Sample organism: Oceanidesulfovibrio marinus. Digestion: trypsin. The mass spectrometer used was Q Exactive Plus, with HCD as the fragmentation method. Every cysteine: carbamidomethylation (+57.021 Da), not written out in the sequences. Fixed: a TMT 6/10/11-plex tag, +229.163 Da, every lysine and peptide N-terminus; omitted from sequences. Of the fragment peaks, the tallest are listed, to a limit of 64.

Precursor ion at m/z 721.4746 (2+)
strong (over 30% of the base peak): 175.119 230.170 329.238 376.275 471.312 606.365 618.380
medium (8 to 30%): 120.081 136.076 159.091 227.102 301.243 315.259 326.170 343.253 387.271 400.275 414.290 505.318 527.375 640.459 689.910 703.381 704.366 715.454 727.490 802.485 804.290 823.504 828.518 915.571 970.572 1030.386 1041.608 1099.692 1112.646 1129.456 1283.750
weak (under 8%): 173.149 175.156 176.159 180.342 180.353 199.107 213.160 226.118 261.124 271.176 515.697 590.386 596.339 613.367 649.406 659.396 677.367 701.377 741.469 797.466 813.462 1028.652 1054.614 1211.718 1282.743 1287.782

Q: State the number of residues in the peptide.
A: It contains 9 residues.

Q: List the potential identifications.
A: LALLSPLEK
P(correct): 0.99
Runners-up: none close

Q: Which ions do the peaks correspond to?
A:
| m/z | ion |
|---|---|
| 230.17 | whole tag |
| 315.26 | a1 |
| 343.25 | b1 |
| 376.28 | y1 |
| 414.29 | b2 |
| 505.32 | y2 |
| 527.38 | b3 |
| 640.46 | b4 |
| 715.45 | y4 |
| 727.49 | b5 |
| 802.49 | y5 |
| 915.57 | y6 |
| 1028.65 | y7 |
| 1099.69 | y8 |